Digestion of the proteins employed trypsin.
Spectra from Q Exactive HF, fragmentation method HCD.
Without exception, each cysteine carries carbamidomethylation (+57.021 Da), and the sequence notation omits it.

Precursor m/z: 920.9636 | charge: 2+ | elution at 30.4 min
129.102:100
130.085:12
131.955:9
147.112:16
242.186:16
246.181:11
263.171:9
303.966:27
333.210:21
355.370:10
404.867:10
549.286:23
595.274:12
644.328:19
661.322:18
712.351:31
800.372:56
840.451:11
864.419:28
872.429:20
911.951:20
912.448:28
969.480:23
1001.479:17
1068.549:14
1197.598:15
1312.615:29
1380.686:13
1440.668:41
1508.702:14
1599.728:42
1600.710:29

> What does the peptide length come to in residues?
Residue count: 16.

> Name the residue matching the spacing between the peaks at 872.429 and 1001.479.
The observed gap, 129.050, agrees with the residue mass of glutamate (E), 129.043.

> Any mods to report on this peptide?
No modifications to list.

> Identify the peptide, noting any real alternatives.
* LKGTEDEVEKYSESVK - 0.99

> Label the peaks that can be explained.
{"129.10": "y(1)-H2O", "130.09": "y(1)-NH3", "147.11": "y(1)", "242.19": "b(2)", "246.18": "y(2)", "333.21": "y(3)", "549.29": "y(5)", "644.33": "b(6)", "712.35": "y(6)", "800.37": "y(14) 2+", "840.45": "y(7)", "864.42": "y(15) 2+", "872.43": "b(8)", "911.95": "prec-H2O 2+", "912.45": "prec-NH3 2+", "969.48": "y(8)", "1001.48": "b(9)", "1068.55": "y(9)", "1197.60": "y(10)", "1312.62": "y(11)", "1508.70": "b(13)", "1599.73": "y(14)"}